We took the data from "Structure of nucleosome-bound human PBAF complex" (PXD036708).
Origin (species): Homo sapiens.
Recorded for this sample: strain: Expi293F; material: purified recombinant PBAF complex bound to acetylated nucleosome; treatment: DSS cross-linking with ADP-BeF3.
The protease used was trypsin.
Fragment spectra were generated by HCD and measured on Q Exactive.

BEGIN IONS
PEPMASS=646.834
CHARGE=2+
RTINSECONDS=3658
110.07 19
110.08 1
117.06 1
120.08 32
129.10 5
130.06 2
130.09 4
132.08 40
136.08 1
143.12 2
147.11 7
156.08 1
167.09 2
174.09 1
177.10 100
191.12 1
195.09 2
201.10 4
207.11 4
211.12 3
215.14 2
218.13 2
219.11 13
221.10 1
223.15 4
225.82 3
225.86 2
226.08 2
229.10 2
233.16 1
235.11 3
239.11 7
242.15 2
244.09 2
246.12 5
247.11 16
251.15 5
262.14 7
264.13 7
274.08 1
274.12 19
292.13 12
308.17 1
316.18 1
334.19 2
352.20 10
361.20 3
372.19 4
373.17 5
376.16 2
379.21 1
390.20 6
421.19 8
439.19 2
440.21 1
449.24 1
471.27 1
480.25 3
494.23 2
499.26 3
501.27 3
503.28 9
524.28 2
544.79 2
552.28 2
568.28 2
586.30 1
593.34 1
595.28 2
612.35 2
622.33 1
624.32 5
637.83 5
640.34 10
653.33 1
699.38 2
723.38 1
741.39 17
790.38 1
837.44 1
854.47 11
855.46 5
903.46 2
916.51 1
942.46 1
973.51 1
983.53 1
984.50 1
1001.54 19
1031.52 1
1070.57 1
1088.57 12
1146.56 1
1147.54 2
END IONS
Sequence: [Carbamidomethyl]-FSFITHLQDK (70%)
Neutral mass: 1291.653 Da
Matched peaks:
mz,ion
147.11,y1
262.14,y2
390.20,y3
503.28,y4
640.34,y5
741.39,y6
854.47,y7
1001.54,y8
501.27,y8 2+
1088.57,y9
544.79,y9 2+
292.13,b2
439.19,b3
552.28,b4
653.33,b5
790.38,b6
903.46,b7
1031.52,b8
1146.56,b9
129.10,y1-H2O
130.09,y1-NH3
372.19,y3-H2O
373.17,y3-NH3
622.33,y5-H2O
723.38,y6-H2O
837.44,y7-NH3
983.53,y8-H2O
984.50,y8-NH3
1070.57,y9-H2O
274.12,b2-H2O
421.19,b3-H2O
177.10,a1
264.13,a2
524.28,a4
637.83,parent-H2O 2+
207.11,internal SF-CO
211.12,internal TH-CO
215.14,internal IT
221.10,internal TH-H2O
223.15,internal HL-CO
235.11,internal SF
239.11,internal TH
242.15,internal LQ
244.09,internal QD
251.15,internal HL
334.19,internal ITH-H2O
352.20,internal ITH
379.21,internal HLQ
449.24,internal SFIT
480.25,internal THLQ
494.23,internal HLQD
499.26,internal FITH
110.07,immonium H
120.08,immonium F